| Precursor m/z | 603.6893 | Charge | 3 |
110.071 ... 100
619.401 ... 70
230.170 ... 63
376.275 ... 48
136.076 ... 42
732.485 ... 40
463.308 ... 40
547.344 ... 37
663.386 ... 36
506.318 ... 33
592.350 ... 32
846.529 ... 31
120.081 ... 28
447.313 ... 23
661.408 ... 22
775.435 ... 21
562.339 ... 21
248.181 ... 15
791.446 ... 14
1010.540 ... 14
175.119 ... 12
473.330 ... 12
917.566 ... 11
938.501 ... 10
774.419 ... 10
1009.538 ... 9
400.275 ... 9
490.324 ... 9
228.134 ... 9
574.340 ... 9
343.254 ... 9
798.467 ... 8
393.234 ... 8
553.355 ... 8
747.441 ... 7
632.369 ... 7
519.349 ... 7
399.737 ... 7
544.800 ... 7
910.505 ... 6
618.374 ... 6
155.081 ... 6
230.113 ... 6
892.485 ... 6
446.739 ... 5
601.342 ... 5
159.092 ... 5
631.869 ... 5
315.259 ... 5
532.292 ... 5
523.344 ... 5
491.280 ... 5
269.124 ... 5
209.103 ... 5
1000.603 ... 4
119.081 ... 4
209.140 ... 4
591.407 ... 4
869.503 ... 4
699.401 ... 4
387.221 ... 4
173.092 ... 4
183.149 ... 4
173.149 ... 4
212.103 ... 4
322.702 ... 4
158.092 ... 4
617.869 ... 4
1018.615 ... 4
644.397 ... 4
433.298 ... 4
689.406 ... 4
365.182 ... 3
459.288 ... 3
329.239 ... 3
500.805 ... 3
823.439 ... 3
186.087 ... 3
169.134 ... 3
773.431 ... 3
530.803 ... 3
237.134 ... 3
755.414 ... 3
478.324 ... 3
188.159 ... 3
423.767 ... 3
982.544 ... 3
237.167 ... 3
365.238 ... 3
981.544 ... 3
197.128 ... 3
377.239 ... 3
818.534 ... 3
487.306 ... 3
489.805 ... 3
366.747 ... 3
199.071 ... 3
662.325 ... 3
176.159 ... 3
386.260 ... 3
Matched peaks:
619.401 b3
230.170 intact tag
376.275 y1
136.076 imm Y
732.485 b4
463.308 y2
663.386 y4
506.318 b2
592.350 y3
846.529 b5
791.446 y5
917.566 b6
774.419 y5-NH3
228.134 int LN
574.340 y3-H2O
393.234 b1
155.081 int AT-H2O
230.113 int TQ
1000.603 b7-H2O
591.407 a3
387.221 y5-H2O 2+
173.092 int AT
212.103 int TQ-H2O
158.092 int NA-CO
1018.615 b7
186.087 int NA
773.431 y5-H2O
478.324 a2
365.238 a1
818.534 a5
Likeliest peptide: [+229.1629]-YLILNATQAESK[+229.1629] [near certain]
Modifications: a TMT 6/10/11-plex tag on the N-terminus and a TMT 6/10/11-plex tag on K12
Chemical formula: C76[13C]8H139N17[15N]2O24
Share of listed intensity explained: 49%
Backbone bonds with an ion: 11 of 11
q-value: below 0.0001
Protein match: 14-3-3 protein beta/alpha (Ywhab, Q9CQV8)
Location: 106-117
Order not fixed by the main ion series: none

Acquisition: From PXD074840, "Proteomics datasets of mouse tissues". Origin (species): Mus musculus. Sample details: strain: C57BL/6N; sex: male and female mixed in TMT set. The digestion used trypsin. The instrument was Orbitrap Exploris 240, and the fragmentation method was HCD.